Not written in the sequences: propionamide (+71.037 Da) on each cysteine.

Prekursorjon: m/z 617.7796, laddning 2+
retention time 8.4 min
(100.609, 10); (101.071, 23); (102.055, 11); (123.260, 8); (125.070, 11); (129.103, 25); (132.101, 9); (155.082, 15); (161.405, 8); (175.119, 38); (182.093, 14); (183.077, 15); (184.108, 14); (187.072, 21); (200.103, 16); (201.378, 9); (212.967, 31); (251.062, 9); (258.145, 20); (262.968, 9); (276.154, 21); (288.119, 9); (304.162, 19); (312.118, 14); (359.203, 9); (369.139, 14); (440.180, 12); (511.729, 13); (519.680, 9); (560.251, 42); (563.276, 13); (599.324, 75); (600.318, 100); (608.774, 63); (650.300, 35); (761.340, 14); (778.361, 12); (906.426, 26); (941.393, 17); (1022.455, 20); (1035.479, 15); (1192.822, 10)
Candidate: QAEGAQSTADEK
Certainty: 0.99
PTMs: none
Elemental formula: C48H79N15O23
Calculated monoisotopic mass: 1233.5473 Da
Bonds covered: 6 of 11
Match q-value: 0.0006
Protein match: Phosphatidylinositol-4-phosphate 5-kinase type 1 gamma (PIP5K1C, A0A3Q1MBL1)
Stretches of unproven order: Q1-A2, G4-A5, T8-D10, E11-K12
Interpreted peaks:
m/z 276.15: y2 +EK
m/z 563.28: y5 +TAD
m/z 650.30: y6 +S
m/z 778.36: y7 +Q
m/z 906.43: y9 +GA
m/z 1035.48: y10 +E
m/z 200.10: b2 +QA
m/z 129.10: y1-18
m/z 258.15: y2-18
m/z 761.34: y7-17
m/z 182.09: b2-18
m/z 183.08: b2-17
m/z 312.12: b3-17
m/z 369.14: b4-17
m/z 440.18: b5-17
m/z 941.39: b10-18
m/z 101.07: a1
m/z 608.77: precursor-18(2+)
m/z 288.12: int TAD
m/z 102.06: immonium E

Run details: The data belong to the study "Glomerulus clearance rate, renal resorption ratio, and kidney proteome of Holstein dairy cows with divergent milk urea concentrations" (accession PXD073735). Material from Bos taurus was analysed. Sample details: strain: German Holstein; material: kidney cortex and medulla; medium: total mixed ration, 15% crude protein. Cleaved with trypsin. Recorded on Q Exactive HF.